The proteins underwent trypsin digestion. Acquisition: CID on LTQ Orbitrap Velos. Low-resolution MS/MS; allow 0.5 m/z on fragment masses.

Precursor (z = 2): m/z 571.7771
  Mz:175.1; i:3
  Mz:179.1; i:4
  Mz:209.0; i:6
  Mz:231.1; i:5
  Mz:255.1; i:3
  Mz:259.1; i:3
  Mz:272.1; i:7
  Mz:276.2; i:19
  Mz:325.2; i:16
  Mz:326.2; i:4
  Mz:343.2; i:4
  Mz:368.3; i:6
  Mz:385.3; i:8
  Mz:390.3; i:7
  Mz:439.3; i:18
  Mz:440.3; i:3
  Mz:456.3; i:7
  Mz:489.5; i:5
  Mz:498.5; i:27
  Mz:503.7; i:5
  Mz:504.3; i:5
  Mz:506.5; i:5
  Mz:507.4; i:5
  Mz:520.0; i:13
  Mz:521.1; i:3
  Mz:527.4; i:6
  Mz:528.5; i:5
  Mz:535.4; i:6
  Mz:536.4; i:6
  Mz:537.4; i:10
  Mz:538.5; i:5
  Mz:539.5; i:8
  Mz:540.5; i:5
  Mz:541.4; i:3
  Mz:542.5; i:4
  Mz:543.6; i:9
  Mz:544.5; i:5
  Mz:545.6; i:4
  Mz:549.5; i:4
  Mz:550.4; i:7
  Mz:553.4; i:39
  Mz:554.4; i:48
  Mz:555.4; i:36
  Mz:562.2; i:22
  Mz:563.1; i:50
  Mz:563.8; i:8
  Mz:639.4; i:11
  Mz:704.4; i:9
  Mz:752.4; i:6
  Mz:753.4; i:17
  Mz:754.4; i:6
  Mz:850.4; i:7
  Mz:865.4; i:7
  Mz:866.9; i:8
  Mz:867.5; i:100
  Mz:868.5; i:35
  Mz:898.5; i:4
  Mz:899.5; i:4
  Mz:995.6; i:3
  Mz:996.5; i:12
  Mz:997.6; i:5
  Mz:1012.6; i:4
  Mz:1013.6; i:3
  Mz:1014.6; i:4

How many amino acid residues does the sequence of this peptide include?
It has 9 residues.

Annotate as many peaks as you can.
276.2: y2 or b2
390.3: b3
439.3: y3
440.3: y3 M+1
498.5: y8(2+)
504.3: b4
550.4: y4-H2O
563.1: parent-H2O(2+)
639.4: y5
704.4: b6
753.4: y6
754.4: y6 M+1
867.5: y7
868.5: y7 M+1
995.6: y8
996.5: b8
997.6: b8 M+1

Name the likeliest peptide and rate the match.
FKNNAEYEK
ID confidence: very high, 99%

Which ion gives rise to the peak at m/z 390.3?
The annotation at m/z 390.3 is b3, which stands for the first 3 residues (FKN), charge 1+.